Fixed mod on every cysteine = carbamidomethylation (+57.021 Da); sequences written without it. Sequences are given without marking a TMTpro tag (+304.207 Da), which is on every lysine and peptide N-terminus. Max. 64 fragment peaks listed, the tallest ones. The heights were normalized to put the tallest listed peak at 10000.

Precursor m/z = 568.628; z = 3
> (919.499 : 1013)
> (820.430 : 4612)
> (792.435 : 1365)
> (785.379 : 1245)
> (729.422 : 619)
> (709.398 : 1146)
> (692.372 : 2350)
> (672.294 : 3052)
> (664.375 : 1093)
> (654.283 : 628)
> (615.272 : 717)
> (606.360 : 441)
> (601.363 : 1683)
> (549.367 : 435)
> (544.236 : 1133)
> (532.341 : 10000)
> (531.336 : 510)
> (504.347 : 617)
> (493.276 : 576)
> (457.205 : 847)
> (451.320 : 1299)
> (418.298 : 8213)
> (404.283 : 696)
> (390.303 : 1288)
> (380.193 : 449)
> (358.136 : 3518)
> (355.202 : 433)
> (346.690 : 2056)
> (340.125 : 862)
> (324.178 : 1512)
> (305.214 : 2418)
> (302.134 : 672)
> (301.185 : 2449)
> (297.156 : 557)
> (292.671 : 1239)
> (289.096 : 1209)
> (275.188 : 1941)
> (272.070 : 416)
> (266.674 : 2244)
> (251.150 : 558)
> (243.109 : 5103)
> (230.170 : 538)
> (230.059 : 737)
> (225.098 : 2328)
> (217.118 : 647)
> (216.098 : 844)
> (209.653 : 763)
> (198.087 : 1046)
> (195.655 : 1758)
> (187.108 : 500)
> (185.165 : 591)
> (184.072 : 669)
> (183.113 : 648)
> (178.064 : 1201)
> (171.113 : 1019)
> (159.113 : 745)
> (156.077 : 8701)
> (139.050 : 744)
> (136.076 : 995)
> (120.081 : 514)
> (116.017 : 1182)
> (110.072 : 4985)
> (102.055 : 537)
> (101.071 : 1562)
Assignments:
imm Q: 101.071
imm H: 110.072
y1: 156.077
internal SV-CO: 159.113
internal IG: 171.113
internal SV: 187.108
internal GAS-H2O: 198.087
internal GAS: 216.098
y2-H2O: 225.098
y2: 243.109
internal CQ: 289.096
internal SVD: 302.134
cleaved tag: 305.214
y3-H2O: 340.125
y3: 358.136
a1: 390.303
b1: 418.298
y4: 457.205
a2: 504.347
b2: 532.341
y5: 544.236
y6: 615.272
y7-H2O: 654.283
a3: 664.375
y7: 672.294
b3: 692.372
y8: 785.379
a4: 792.435
b4: 820.430
b5: 919.499
Best match: LNCQVIGASVDSH
Certainty: almost certain, 99%
Other possibilities: none found
Chemical formula: C65[13C]7H119N19[15N]2O24S
Monoisotopic mass: 1702.8633 Da
Bonds covered: 12 of 12
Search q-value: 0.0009
From protein: Peroxiredoxin-1 (PRDX1, Q06830)
Residues: 69-81
Taxon: Homo sapiens
Residues the ladder does not order: none

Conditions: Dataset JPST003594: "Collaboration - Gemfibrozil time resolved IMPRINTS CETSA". Sampled organism(s): Homo sapiens. Recorded for this sample: strain: PC3; fraction: 8. Protein cleavage by trypsin. Spectra from Q Exactive, fragmentation method HCD.